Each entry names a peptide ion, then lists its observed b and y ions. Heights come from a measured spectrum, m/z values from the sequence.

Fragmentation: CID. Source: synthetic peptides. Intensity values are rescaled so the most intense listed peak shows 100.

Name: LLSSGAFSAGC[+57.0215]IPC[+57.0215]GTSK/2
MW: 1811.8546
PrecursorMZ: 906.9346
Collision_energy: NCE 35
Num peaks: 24
392.214 2 y4
529.298 2 b6
552.245 2 y5
649.297 100 y6
676.366 5 b7
706.818 1 y14++
750.334 4 y15++
762.381 13 y7
763.398 6 b8
793.851 10 y16++
834.436 8 b9
891.457 3 b10
922.412 8 y8
979.434 40 y9
1050.471 19 y10
1051.488 11 b11
1137.503 29 y11
1164.572 38 b12
1284.571 16 y12
1355.608 3 y13
1412.630 4 y14
1421.655 2 b14
1579.724 3 b16
1586.694 1 y16

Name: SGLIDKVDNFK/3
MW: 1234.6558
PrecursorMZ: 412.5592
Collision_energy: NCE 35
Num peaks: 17
145.061 4 b2
147.113 1 y1
258.145 14 b3
294.181 1 y2
307.679 6 b6++
311.663 3 y5++
357.213 2 b7++
371.229 4 b4
375.711 8 y6++
433.224 26 y7++
486.256 1 b5
489.766 100 y8++
523.251 7 y4
546.308 69 y9++
574.819 41 y10++
614.351 2 b6
622.320 3 y5

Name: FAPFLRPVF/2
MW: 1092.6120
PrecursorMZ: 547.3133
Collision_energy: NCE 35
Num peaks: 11
219.113 2 b2
362.207 2 y3
438.261 100 y7++
464.774 2 b8++
473.779 2 y8++
518.309 2 y4
576.318 2 b5
631.393 1 y5
732.419 3 b6
875.514 7 y7
928.540 2 b8

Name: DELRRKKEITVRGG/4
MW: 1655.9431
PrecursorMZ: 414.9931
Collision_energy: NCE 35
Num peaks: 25
194.619 1 y4++
245.077 12 b2
289.162 19 y3
301.685 4 y6++
309.523 9 b7+++
335.685 3 b5++
352.537 15 b8+++
358.161 1 b3
366.206 1 y7++
381.903 66 y10+++
388.230 67 y4
390.231 100 b9+++
399.733 16 b6++
423.914 29 b10+++
456.937 7 b11+++
463.780 26 b7++
471.632 18 y12+++
489.278 72 y5
494.301 2 y9++
508.970 4 b12+++
514.262 5 b4
528.301 18 b8++
584.844 25 b9++
602.362 8 y6
635.367 2 b10++

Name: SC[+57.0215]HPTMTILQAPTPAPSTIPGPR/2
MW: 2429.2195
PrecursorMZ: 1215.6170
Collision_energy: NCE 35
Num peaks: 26
385.129 2 b3
426.246 9 y4
539.330 1 y5
583.229 1 b5
714.270 4 b6
815.317 3 b7
824.462 18 y8
928.402 11 b8
992.552 24 y10
1023.556 9 y20++
1041.486 18 b9
1092.086 16 y21++
1093.600 4 y11
1169.544 34 b10
1190.653 100 y12
1240.581 53 b11
1261.690 52 y13
1337.634 1 b12
1389.749 19 y14
1438.682 7 b13
1502.833 31 y15
1606.772 10 b15
1615.917 8 y16
1716.964 11 y17
1848.005 3 y18
1949.052 2 y19

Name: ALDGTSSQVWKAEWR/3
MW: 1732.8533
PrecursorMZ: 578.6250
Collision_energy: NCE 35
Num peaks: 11
185.128 5 b2
300.155 3 b3
361.198 2 y2
458.225 2 b5
561.278 2 y4
595.309 3 y9++
638.825 10 y10++
687.338 1 b13++
689.373 4 y5
717.860 17 y12++
775.373 100 y13++

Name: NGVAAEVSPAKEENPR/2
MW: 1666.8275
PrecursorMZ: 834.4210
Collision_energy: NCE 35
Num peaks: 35
271.140 7 b3
272.172 8 y2
342.177 3 b4
386.215 13 y3
413.214 3 b5
470.746 4 y8++
514.262 5 y9++
515.257 17 y4
542.257 7 b6
577.296 3 b12++
628.318 5 y11++
641.325 6 b7
641.817 4 b13++
644.300 18 y5
663.836 16 y12++
699.355 33 y13++
728.357 4 b8
747.365 2 b15++
748.889 16 y14++
772.395 8 y6
777.400 8 y15++
825.410 53 b9
843.432 4 y7
896.447 4 b10
940.485 82 y8
1024.542 5 b11
1027.517 100 y9
1126.585 50 y10
1153.585 8 b12
1255.628 22 y11
1282.627 10 b13
1326.665 13 y12
1396.670 9 b14
1397.702 26 y13
1493.723 1 b15

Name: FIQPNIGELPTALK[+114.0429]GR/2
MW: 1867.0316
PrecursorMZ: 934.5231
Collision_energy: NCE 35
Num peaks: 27
389.218 8 b3
474.278 7 y3
587.362 6 y4
600.314 1 b5
634.870 2 y11++
658.399 4 y5
691.891 2 y12++
713.398 15 b6
740.418 100 y13++
759.447 2 y6
770.420 3 b7
804.447 9 y14++
847.467 2 b15++
856.500 58 y7
860.989 1 y15++
899.462 7 b8
969.584 18 y8
1012.546 13 b9
1098.627 6 y9
1109.599 1 b10
1155.648 47 y10
1268.732 6 y11
1281.684 1 b12
1382.775 2 y12
1394.768 3 b13
1479.828 41 y13
1636.906 4 b14

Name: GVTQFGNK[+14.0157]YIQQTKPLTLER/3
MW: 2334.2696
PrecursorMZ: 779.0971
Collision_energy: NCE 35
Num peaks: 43
258.145 2 b3
304.162 1 y2
364.719 2 y6++
417.246 1 y3
423.727 1 b8++
428.766 2 y7++
479.290 2 y8++
505.259 3 b9++
518.293 4 y4
533.272 3 b5
543.319 2 y9++
590.293 4 b6
607.349 7 y10++
625.830 3 b11++
631.377 4 y5
663.891 5 y11++
689.859 4 b12++
704.336 6 b7
728.430 100 y6
740.383 13 b13++
745.422 7 y12++
804.431 2 b14++
816.478 5 y13++
846.447 4 b8
852.957 6 b15++
856.525 14 y7
873.499 6 y14++
902.010 35 y15++
957.573 19 y8
960.023 2 b17++
975.544 36 y16++
1009.510 13 b9
1016.565 2 b18++
1039.573 9 y17++
1081.086 10 b19++
1085.631 9 y9
1090.097 8 y18++
1122.594 17 b10
1213.690 6 y10
1250.653 12 b11
1326.774 2 y11
1378.711 5 b12
1479.759 3 b13

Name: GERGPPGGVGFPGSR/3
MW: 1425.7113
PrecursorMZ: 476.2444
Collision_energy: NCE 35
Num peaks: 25
187.071 1 b2
208.616 19 y4++
282.150 5 y5++
297.653 2 b6++
310.661 6 y6++
319.172 5 y3
354.675 4 b8++
360.195 5 y7++
388.706 1 y8++
404.209 74 b9++
416.225 69 y4
417.217 11 y9++
432.720 23 b10++
465.743 2 y10++
497.247 17 b5
506.254 100 b11++
554.780 4 b12++
563.294 12 y5
620.315 67 y6
651.321 3 b7
708.342 9 b8
807.411 8 b9
833.426 2 y9
864.432 4 b10
1011.501 4 b11

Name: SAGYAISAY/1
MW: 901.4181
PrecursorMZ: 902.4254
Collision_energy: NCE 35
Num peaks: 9
379.161 2 b4
450.198 13 b5
453.234 5 y4
524.271 4 y5
563.282 49 b6
650.314 20 b7
687.335 3 y6
721.352 100 b8
744.356 6 y7

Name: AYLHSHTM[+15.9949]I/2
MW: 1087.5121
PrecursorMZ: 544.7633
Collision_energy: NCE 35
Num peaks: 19
235.108 19 b2
279.137 9 y2
302.642 3 y5++
348.192 6 b3
371.171 12 y6++
380.185 14 y3
405.698 10 b7++
427.713 39 y7++
479.216 100 b8++
485.251 16 b4
509.245 9 y8++
517.244 7 y4
572.283 4 b5
604.276 25 y5
709.342 15 b6
741.335 39 y6
810.389 14 b7
854.419 17 y7
957.425 2 b8